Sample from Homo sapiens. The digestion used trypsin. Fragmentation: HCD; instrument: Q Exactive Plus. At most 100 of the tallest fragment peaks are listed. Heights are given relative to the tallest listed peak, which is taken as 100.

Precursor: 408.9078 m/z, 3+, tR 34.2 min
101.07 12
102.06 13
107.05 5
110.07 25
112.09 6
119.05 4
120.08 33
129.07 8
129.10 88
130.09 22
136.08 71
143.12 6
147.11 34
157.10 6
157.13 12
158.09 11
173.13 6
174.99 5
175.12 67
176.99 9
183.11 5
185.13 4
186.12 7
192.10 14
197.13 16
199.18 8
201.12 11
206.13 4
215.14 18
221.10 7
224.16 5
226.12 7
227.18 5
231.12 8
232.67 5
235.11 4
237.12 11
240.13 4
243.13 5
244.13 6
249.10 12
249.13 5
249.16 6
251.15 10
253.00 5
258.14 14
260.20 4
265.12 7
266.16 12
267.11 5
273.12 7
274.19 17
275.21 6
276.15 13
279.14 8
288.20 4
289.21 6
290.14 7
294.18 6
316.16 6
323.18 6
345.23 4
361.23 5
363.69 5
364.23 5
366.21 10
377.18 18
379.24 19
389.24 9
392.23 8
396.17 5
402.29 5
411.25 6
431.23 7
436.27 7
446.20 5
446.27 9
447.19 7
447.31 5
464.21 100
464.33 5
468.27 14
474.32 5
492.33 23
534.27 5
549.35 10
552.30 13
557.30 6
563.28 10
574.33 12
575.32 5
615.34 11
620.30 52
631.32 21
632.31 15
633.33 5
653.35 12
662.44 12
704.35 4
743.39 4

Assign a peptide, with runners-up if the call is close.
KHLLIGVSSDR
Certainty: almost certain, 99%

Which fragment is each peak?
Imm-H at 110.07 | Imm-R-17 at 112.09 | y1-17 at 158.09 | y1 at 175.12 | internal-GVS-18 at 226.12 | internal-GVS at 244.13 | b2-17 at 249.13 | b2 at 266.16 | y2-17 at 273.12 | y2 at 290.14 | b3-18 at 361.23 | internal-HLL at 364.23 | y3 at 377.18 | b3 at 379.24 | y4-18 at 446.20 | y4-17 at 447.19 | y4 at 464.21 | a4 at 464.33 | b4-18 at 474.32 | b4 at 492.33 | y5 at 563.28 | y6 at 620.30 | b6 at 662.44
Looks chimeric with: EHFAQFGHVR [z=3] - b2 at 267.11 | y2 at 274.19 | y3 at 411.25 | y4 at 468.27 | y5 at 615.34 | y6 at 743.39